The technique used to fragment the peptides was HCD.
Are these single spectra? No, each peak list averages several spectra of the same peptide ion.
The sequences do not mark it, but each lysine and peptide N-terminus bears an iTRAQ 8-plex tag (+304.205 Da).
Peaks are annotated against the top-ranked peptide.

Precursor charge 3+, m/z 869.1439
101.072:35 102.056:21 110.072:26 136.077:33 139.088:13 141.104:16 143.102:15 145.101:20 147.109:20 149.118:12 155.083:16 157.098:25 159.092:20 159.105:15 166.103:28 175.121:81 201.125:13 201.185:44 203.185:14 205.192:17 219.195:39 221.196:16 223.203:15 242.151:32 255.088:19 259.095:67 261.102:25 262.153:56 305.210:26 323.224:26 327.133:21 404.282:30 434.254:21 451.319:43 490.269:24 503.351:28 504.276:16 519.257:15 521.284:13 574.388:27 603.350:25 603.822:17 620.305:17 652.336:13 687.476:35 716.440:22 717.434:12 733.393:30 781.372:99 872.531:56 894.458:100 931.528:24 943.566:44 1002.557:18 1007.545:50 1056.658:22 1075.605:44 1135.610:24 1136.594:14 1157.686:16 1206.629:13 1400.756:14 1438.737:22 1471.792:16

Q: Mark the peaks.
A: 175.121 (y1 +R), 490.269 (y4 +SLD), 603.350 (y5 +I), 716.440 (y6 +L), 872.531 (y8 +GV), 943.566 (y9 +A), 1056.658 (y10 +L), 1157.686 (y11 +T), 434.254 (b1 +E), 521.284 (b2 +S), 652.336 (b3 +M), 781.372 (b4 +E), 894.458 (b5 +I), 1007.545 (b6 +I), 1135.610 (b7 +Q), 1206.629 (b8 +A), 242.151 (int(LAG)), 101.072 (immonium Q), 102.056 (immonium E), 305.210 (tag ion), 717.434 (y6 isotope), 1136.594 (b7 isotope)

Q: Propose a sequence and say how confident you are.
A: {"ESMEIIQANGATLAGVLISLDR": 0.99}

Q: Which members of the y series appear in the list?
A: y1, y4, y5, y6, y8, y9, y10 and y11.